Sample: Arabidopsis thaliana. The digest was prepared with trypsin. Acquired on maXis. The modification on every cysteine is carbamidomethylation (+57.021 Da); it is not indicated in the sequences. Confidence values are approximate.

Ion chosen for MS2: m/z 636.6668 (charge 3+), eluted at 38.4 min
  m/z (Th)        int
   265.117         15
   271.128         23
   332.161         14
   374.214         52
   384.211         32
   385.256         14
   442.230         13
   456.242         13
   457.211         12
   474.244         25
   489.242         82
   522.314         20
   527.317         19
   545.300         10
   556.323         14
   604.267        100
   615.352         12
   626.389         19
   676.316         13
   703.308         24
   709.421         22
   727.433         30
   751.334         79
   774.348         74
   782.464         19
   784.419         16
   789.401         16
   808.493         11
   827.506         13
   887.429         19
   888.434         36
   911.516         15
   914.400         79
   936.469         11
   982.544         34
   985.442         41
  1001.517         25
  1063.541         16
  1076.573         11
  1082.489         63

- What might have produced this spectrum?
  IKDAVVTVPAYFN(+0.98)DAQR
Match confidence: 99%

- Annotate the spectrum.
  internal PAY (332.161); y3 (374.214); y4 (489.242); b5 (527.317); y5 (604.267); b6 (626.389); b7-H2O (709.421); b7 (727.433); y6 (751.334); b8-H2O (808.493); y7 (914.400); y8 (985.442); y9 (1082.489)

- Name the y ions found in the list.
  y3, y4, y5, y6, y7, y8 and y9.